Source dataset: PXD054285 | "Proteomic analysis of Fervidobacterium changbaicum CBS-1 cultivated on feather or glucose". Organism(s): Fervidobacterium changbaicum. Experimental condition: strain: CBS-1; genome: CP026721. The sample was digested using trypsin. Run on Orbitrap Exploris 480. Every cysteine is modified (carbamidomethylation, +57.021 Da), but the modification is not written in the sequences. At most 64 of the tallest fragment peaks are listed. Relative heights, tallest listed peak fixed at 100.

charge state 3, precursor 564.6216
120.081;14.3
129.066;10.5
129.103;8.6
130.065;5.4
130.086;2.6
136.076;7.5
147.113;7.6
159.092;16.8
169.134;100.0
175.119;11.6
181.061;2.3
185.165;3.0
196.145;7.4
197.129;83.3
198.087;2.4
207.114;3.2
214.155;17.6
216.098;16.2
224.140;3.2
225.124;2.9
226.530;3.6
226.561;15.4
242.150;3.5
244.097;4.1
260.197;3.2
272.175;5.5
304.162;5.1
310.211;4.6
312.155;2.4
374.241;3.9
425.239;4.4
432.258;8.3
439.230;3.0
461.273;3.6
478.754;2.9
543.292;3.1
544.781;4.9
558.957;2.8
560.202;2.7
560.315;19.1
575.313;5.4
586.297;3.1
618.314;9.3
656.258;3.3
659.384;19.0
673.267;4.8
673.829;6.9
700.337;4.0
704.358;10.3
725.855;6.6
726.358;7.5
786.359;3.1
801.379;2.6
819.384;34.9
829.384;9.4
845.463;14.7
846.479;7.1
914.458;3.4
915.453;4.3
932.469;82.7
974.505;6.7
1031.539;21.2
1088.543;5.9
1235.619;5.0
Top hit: QISQFNEWVQKER [0.99]
PTMs: none; Formula: C75H114N22O23; Monoisotopic mass: 1690.8427 Da; Precursor error: +0.1 ppm; Share of listed intensity explained: 30%; Protein match: S9 family peptidase (CBS1_05300, A0ABX5QRZ7); Location: 392-404; Protein's organism: Fervidobacterium changbaicum; Observed mass: 1690.843 Da
What each peak is: y1 175.119, y2 304.162, y3 432.258, y4 560.315, y5 659.384, y6 845.463, y7 974.505, y8 1088.543, y8^2 544.781, y9 1235.619, y9^2 618.314, y11^2 725.855, b2 242.150, y4-NH3 543.292, y7-H2O^2 478.754, y10-NH3^2 673.829, b2-H2O 224.140, b2-NH3 225.124, b3-NH3 312.155, b4-H2O 439.230, b5-H2O 586.297, b6-H2O 700.337, b7-H2O 829.384, a2 214.155, immonium F 120.081, immonium W 159.092, y11^2 13C 726.358